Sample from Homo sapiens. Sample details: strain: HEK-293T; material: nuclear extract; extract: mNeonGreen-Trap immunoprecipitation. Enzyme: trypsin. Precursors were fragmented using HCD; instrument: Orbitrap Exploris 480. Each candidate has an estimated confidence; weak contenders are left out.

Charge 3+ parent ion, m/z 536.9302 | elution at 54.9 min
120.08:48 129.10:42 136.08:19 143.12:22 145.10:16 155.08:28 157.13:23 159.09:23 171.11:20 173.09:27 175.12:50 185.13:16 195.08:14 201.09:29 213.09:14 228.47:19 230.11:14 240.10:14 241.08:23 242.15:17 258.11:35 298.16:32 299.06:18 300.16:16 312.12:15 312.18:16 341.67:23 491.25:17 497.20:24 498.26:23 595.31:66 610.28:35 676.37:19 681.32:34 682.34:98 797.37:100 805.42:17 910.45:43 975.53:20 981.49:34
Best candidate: QEAEGLALDSPWHR (99%)
Mass error: -0.3 ppm
Share of listed intensity explained: 74%
Bond coverage: 8 of 13
From protein: Zinc finger protein 444 (ZNF444, Q8N0Y2)
Position in protein: 9-22
Precursor neutral mass: 1607.769 Da
Residues the ladder does not order: Q1-E2, A3-L6, P11-W12
Labelled peaks: y1 (175.12); y2 (312.18); y4 (595.31); y4++ (298.16); y5 (682.34); y5++ (341.67); y6 (797.37); y7 (910.45); y8 (981.49); y8++ (491.25); b2 (258.11); b2-H2O (240.10); b2-NH3 (241.08); b3-NH3 (312.12); b5-H2O (497.20); b6-H2O (610.28); b7-H2O (681.32); a2 (230.11); internal GL-CO (143.12); internal LA-CO (157.13); internal GL (171.11); internal EA-CO (173.09); internal LA (185.13); internal EA (201.09); internal GLA (242.15); internal EGL (300.16); immonium W (159.09)